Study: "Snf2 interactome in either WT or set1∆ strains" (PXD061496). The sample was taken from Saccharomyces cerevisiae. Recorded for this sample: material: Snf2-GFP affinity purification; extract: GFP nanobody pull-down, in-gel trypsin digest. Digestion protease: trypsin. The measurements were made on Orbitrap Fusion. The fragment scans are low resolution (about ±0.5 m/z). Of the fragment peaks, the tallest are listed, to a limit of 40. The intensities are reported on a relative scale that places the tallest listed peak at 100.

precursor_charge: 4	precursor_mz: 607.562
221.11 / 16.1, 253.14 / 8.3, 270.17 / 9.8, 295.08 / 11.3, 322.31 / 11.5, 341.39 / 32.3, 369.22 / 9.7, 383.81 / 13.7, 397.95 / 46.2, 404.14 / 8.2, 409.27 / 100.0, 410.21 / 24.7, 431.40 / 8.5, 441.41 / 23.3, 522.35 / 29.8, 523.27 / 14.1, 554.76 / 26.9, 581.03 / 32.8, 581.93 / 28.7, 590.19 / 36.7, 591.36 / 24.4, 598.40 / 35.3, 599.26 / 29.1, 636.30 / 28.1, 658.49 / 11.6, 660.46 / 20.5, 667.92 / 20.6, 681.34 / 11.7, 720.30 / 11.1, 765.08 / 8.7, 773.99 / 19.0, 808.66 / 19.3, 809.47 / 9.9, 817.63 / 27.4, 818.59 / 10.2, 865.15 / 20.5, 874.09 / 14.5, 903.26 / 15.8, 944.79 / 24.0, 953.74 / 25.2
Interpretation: LRPE[+57.0215]QLSNIIHDESDTISFR
Confidence: likely
Alternative assignments: -
Ions assigned:
409.27	y3
397.95	b6++
341.39	b5++
522.35	y4
636.30	b16+++
817.63	y14++
554.76	b9++
953.74	b16++
410.21	y3 M+1
441.41	b7++
660.46	y11++
773.99	y13++
903.26	b15++
874.09	y15++
523.27	y4 M+1
681.34	b5
322.31	y2
720.30	y18+++ or y6-H2O
270.17	b2
253.14	b2-NH3